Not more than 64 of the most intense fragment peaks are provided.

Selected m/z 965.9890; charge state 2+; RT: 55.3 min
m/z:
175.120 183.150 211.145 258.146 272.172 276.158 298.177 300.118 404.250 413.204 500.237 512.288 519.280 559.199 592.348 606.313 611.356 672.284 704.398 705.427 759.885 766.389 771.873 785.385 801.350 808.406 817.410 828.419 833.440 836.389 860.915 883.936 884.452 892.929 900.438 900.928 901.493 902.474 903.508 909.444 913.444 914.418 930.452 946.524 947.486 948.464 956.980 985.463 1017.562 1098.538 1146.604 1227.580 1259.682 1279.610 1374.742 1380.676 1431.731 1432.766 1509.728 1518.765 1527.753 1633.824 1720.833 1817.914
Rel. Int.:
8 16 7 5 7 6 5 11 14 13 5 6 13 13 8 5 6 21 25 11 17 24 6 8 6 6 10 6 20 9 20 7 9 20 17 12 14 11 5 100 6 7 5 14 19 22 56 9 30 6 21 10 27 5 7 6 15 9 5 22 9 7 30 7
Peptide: LPSDSGDLEALEGKDKEK, 0.99
Modifications: none
Chemical formula: C81H135N21O33
Monoisotopic mass: 1929.9531 Da
Error: +5.3 ppm
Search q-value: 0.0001
Precursor neutral mass: 1929.963 Da
Order not fixed by the main ion series: G6-D7, G13-K14
Peak identities:
  909.444 y17(2+)
  956.980 prec-18(2+)
  1017.562 y9
  1720.833 y16
  1259.682 y11
  704.398 y6
  1518.765 y14
  1146.604 y10
  672.284 b7
  892.929 b17(2+)
  833.440 y7
  860.915 y16(2+)
  759.885 y14(2+)
  900.438 y17-18(2+)
  183.150 a2
  1431.731 y13
  946.524 y8
  404.250 y3
  413.204 b4
  519.280 y4
  559.199 internal PSDSGD
  900.928 y17-17(2+)
  300.118 internal PSD
  817.410 y15(2+)
  1227.580 b12
  985.463 b10
  211.145 b2
  914.418 b9
  883.936 b17-18(2+)
  1098.538 b11
  276.158 y2
  808.406 y15-18(2+)
  828.419 b16(2+)
  298.177 b3
  1509.728 b15-18
  500.237 b5
  258.146 y2-18

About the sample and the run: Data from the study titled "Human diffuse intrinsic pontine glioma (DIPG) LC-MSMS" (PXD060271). Source organism: Homo sapiens. Sample conditions: material: cells; extract: anti-Flag immunoprecipitation. Enzyme: trypsin. Acquired on Q Exactive HF with HCD.